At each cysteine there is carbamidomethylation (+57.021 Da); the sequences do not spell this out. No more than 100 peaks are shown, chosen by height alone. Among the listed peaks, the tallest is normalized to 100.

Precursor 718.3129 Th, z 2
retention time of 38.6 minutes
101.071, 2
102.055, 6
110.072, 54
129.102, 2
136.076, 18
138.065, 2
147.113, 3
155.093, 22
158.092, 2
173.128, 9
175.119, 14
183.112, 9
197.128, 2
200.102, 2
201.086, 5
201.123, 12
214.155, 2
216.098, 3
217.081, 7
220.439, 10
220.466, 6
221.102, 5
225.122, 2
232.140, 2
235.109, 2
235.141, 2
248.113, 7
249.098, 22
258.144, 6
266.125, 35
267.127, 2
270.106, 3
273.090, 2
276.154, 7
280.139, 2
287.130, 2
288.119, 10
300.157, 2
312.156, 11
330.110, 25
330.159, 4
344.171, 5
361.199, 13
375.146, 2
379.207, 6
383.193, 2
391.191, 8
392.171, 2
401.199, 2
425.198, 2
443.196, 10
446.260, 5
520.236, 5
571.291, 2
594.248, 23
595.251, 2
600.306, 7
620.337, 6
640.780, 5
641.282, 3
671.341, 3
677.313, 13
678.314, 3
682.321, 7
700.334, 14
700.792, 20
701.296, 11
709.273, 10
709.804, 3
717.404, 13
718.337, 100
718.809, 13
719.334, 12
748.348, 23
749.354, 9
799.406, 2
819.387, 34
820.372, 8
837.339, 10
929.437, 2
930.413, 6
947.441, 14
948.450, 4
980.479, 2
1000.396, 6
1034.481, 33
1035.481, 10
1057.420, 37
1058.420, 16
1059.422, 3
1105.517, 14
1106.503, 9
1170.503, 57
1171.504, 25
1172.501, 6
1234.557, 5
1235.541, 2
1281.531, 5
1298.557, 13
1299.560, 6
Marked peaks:
m/z 175.12: y1
m/z 232.14: y2
m/z 392.17: y3
m/z 594.25: y5
m/z 709.27: y6
m/z 837.34: y7
m/z 1000.40: y8
m/z 1057.42: y9
m/z 1170.50: y10
m/z 1298.56: y11
m/z 266.13: b2
m/z 379.21: b3
m/z 158.09: y1-NH3
m/z 375.15: y3-NH3
m/z 1281.53: y11-NH3
m/z 640.78: y11-H2O++
m/z 248.11: b2-H2O
m/z 249.10: b2-NH3
m/z 361.20: b3-H2O
m/z 709.80: p-NH3++
m/z 101.07: imm. Q
m/z 110.07: imm. H
m/z 136.08: imm. Y
m/z 267.13: b2 13C
m/z 595.25: y5 13C
m/z 641.28: y11-H2O++ 13C
m/z 1058.42: y9 13C
m/z 1059.42: y9 13C2
m/z 1171.50: y10 13C
m/z 1172.50: y10 13C2
m/z 1299.56: y11 13C
Sequence: HQLGYQDAMCGR (99%)
Calculated monoisotopic mass: 1434.6133 Da
Precursor mass error: -1.4 ppm
Share of listed intensity explained: 40%
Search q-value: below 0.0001
Species: Drosophila melanogaster
Measured neutral mass: 1434.611 Da
Order not shown by the fragments: A8-M9

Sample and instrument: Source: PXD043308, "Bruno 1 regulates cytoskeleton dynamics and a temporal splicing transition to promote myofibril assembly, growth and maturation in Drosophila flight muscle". Taxonomy: Drosophila melanogaster. The sample: material: flight muscle. The digesting enzyme was trypsin. Instrument: Q Exactive HF, HCD.